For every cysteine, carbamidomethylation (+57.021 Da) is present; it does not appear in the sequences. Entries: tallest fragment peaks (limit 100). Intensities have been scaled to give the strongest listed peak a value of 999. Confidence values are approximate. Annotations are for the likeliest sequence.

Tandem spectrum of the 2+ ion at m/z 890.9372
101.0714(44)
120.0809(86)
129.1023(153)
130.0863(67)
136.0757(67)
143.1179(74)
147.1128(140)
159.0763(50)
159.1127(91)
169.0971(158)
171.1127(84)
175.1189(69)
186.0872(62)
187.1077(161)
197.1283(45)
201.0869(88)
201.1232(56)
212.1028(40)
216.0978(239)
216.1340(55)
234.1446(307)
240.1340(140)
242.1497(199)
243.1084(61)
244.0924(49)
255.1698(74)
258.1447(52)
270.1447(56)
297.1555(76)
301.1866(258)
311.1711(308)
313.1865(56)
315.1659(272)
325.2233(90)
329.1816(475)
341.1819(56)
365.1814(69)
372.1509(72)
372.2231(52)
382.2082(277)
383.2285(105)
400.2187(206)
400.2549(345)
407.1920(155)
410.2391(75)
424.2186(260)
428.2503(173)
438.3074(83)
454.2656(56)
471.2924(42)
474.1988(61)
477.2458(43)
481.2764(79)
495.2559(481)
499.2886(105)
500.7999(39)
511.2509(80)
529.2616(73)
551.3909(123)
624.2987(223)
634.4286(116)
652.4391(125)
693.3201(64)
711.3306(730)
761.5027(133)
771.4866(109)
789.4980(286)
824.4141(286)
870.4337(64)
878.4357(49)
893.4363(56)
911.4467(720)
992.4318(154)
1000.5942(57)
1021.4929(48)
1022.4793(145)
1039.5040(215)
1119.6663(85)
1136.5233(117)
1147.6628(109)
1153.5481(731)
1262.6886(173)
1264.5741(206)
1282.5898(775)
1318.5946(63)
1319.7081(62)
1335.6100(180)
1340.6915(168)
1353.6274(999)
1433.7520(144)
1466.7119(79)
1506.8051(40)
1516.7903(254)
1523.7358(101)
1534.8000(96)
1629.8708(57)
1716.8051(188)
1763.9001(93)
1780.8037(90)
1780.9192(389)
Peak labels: 147.1128 [y1], 234.1446 [y2], 424.2186 [y3], 495.2559 [y4], 624.2987 [y5], 711.3306 [y6], 824.4141 [y7], 911.4467 [y8], 1039.5040 [y9], 1153.5481 [y10], 1282.5898 [y11], 1353.6274 [y12], 1466.7119 [y13], 1523.7358 [y14], 187.1077 [b2], 258.1447 [b3], 315.1659 [b4], 428.2503 [b5], 499.2886 [b6], 870.4337 [b9], 129.1023 [y1-H2O], 130.0863 [y1-NH3], 216.1340 [y2-H2O], 407.1920 [y3-NH3], 477.2458 [y4-H2O], 693.3201 [y6-H2O], 893.4363 [y8-H2O], 1021.4929 [y9-H2O], 1022.4793 [y9-NH3], 511.2509 [y9-H2O^2], 1136.5233 [y10-NH3], 1264.5741 [y11-H2O], 1335.6100 [y12-H2O], 169.0971 [b2-H2O], 240.1340 [b3-H2O], 297.1555 [b4-H2O], 410.2391 [b5-H2O], 481.2764 [b6-H2O], 159.1127 [a2], 400.2549 [a5], 471.2924 [a6], 143.1179 [internal GL-CO], 159.0763 [internal SA], 171.1127 [internal GL], 201.0869 [internal AE], 201.1232 [internal SL], 216.0978 [internal QS], 242.1497 [internal AGL], 243.1084 [internal NQ], 244.0924 [internal EN], 311.1711 [internal QSL-H2O], 313.1865 [internal AGLA], 329.1816 [internal QSL], 372.1509 [internal ENQ], 101.0714 [imm Q]
Best match: VSAGLAENQSLSEAW[Trp->Kynurenin]SK [0.90]
Bond coverage: 15 of 16
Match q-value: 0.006
Source protein: Photosystem II CP47 reaction center protein (psbB, Q3C1K3)
Protein positions: 288-304
Residues the ladder does not order: V1-S2

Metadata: The sample material stems from Nicotiana benthamiana. The sample: material: leaf; extract: streptavidin-enriched biotinylated proteins; treatment: biotin labelling; method: Q Exactive HF, top7; pooled peak list. Proteins were subjected to digestion with trypsin. Fragments with a clear isotope pattern were recalculated as singly charged ions.